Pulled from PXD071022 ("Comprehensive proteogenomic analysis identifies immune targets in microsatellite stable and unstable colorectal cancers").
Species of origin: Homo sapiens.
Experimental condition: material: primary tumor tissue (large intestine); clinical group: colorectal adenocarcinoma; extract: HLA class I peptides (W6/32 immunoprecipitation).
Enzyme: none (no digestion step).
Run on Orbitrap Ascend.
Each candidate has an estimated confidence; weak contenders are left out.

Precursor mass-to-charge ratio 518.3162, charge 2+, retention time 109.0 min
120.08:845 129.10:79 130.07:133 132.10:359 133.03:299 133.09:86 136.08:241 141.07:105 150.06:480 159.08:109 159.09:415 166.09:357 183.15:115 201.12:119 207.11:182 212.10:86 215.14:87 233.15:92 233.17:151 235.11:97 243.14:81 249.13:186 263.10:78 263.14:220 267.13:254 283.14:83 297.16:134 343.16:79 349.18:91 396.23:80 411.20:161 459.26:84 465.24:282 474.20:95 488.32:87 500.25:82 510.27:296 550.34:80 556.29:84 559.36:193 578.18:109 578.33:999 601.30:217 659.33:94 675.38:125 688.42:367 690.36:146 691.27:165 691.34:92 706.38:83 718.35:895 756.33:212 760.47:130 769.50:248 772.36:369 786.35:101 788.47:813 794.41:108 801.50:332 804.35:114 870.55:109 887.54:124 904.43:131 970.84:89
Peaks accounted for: 166.09 [y1 +F]; 267.13 [y2 +T]; 488.32 [b4]; 559.36 [b5 +A]; 769.50 [b7 +PL]; 870.55 [b8 +T]; 249.13 [y2-H2O]; 459.26 [y4-H2O]; 120.08 [F immonium]
Sequences that fit:
* KFLVAPLTF - very high
PTMs: none; Share of listed intensity explained: 18%; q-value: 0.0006; Source protein: Xylosyltransferase 1 (XYLT1, Q86Y38); Species: Homo sapiens
Apparently also in the isolation window: HDLVLPLVM, 2+, precursor 518.80. Ions: 150.06 [y1]; 465.24 [b4]; 578.33 [b5]; 675.38 [b6]; 788.47 [b7]; 887.54 [b8]